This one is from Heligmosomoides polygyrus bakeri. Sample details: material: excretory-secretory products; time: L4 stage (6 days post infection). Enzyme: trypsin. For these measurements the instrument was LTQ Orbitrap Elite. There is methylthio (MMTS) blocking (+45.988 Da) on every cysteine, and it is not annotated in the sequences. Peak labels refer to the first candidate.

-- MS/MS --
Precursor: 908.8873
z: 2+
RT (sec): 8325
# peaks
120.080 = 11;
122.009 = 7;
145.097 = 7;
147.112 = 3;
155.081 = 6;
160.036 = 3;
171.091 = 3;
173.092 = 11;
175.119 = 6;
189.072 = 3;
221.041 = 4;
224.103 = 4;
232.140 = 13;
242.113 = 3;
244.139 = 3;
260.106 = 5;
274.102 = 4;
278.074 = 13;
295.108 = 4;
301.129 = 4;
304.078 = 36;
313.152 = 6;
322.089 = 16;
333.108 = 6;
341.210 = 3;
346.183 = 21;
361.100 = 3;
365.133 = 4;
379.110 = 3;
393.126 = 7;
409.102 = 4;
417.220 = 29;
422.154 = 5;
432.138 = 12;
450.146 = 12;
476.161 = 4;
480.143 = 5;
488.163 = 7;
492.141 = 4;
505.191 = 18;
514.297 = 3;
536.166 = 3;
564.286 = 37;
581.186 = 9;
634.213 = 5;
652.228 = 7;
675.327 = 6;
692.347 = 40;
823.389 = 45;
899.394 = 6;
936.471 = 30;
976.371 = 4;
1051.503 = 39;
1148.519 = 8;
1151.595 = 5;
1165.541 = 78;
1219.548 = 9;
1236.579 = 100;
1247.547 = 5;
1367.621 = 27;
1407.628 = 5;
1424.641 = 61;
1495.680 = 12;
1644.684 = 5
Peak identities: 175.119 [y1 +R]; 232.140 [y2 +G]; 346.183 [y3 +N]; 417.220 [y4 +A]; 564.286 [y5 +F]; 692.347 [y6 +Q]; 823.389 [y7 +M]; 936.471 [y8 +L]; 1051.503 [y9 +D]; 1165.541 [y10 +N]; 1236.579 [y11 +A]; 1367.621 [y12 +M]; 1424.641 [y13 +G]; 1495.680 [y14 +A]; 1644.684 [y15 +C]; 173.092 [b2 +AT]; 322.089 [b3 +C]; 393.126 [b4 +A]; 450.146 [b5 +G]; 581.186 [b6 +M]; 652.228 [b7 +A]; 675.327 [y6-NH3]; 1148.519 [y10-NH3]; 1219.548 [y11-NH3]; 155.081 [b2-H2O]; 304.078 [b3-H2O]; 432.138 [b5-H2O]; 634.213 [b7-H2O]; 976.371 [b10-H2O]; 145.097 [a2]; 365.133 [a4]; 422.154 [a5]; 221.041 [internal CA]; 260.106 [internal MQ]; 379.110 [internal TCAG]; 409.102 [internal CAGM]; 120.080 [imm. F]
Possible identities:
1. ATCAGMANDLMQFANGR (99%)
Monoisotopic mass: 1815.7525 Da
Explained intensity: 84%
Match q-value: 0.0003
Taxon: Heligmosomoides polygyrus
Observed mass: 1815.760 Da
Order not shown by the fragments: A1-T2